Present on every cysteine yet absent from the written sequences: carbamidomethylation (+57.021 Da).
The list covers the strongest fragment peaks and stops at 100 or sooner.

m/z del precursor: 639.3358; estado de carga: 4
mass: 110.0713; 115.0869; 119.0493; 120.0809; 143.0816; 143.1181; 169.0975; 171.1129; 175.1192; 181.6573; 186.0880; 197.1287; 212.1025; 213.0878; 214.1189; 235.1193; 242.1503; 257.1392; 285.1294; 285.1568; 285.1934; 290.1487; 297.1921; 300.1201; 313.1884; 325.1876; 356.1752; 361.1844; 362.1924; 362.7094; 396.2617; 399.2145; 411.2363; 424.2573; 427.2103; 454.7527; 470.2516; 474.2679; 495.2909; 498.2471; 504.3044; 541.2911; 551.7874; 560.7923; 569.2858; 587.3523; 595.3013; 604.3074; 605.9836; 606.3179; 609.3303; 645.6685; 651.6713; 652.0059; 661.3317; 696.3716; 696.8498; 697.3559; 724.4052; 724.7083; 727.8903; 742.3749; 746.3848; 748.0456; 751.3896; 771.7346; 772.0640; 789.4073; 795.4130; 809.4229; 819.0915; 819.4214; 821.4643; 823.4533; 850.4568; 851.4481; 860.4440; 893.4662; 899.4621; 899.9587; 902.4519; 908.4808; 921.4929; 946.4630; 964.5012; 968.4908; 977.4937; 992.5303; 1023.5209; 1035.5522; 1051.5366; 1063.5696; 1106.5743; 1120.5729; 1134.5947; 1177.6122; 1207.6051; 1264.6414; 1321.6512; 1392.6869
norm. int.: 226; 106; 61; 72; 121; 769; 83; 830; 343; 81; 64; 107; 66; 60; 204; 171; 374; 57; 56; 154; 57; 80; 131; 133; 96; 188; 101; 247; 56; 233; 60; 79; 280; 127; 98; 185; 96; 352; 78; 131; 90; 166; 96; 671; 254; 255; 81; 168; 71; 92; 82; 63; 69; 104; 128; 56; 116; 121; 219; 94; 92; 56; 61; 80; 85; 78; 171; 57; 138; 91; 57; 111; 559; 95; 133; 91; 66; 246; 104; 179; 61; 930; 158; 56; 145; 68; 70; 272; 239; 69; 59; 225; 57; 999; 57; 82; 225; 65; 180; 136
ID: VAAAAAFHPGGLVANSPDSPHLLADR
Probability: 99%
Modified residues: none | Calculated monoisotopic mass: 2553.3088 Da | Backbone bonds with an ion: 21 of 25 | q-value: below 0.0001 | From protein: Probable alanine rich hydrolase (Rv2765, I6XF92) | Protein positions: 145-170 | Species: Mycobacterium tuberculosis | Order not fixed by the main ion series: A5-F7, P9-G10, G11-L12
Peak labels: 175.1192 (y1); 290.1487 (y2); 361.1844 (y3); 474.2679 (y4); 587.3523 (y5); 724.4052 (y6); 362.7094 (y6++); 821.4643 (y7); 411.2363 (y7++); 454.7527 (y8++); 1023.5209 (y9); 1120.5729 (y10); 560.7923 (y10++); 1207.6051 (y11); 604.3074 (y11++); 1321.6512 (y12); 661.3317 (y12++); 1392.6869 (y13); 696.8498 (y13++); 746.3848 (y14++); 605.9836 (y18+++); 651.6713 (y19+++); 748.0456 (y22+++); 771.7346 (y23+++); 795.4130 (y24+++); 819.0915 (y25+++); 171.1129 (b2); 242.1503 (b3); 313.1884 (b4); 893.4662 (b10); 1063.5696 (b12); 551.7874 (y10-H2O++); 595.3013 (y11-H2O++); 899.4621 (y18-H2O++); 899.9587 (y18-NH3++); 968.4908 (y19-NH3++); 143.1181 (a2); 285.1934 (a4); 115.0869 (internal AA-CO); 143.0816 (internal AA); 186.0880 (internal AN); 212.1025 (internal PGG); 213.0878 (internal PD); 214.1189 (internal AAA); 235.1193 (internal HP); 285.1568 (internal VAN); 300.1201 (internal SPD); 325.1876 (internal PGGL); 356.1752 (internal AFH); 424.2573 (internal PGGLV); 427.2103 (internal AAFH); 495.2909 (internal PGGLVA); 110.0713 (immonium H); 120.0809 (immonium F); 606.3179 (y18+++ M+1); 652.0059 (y19+++ M+1); 697.3559 (y13++ M+1); 772.0640 (y23+++ M+1); 819.4214 (y25+++ M+1)

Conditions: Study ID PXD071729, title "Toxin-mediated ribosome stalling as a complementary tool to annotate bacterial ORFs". Biological source: Mycobacterium tuberculosis H37Rv. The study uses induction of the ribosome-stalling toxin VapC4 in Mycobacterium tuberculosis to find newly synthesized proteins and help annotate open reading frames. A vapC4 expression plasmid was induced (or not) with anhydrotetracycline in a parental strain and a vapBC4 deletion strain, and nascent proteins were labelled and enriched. Proteolysis was carried out with trypsin. Source instrument: Orbitrap Eclipse.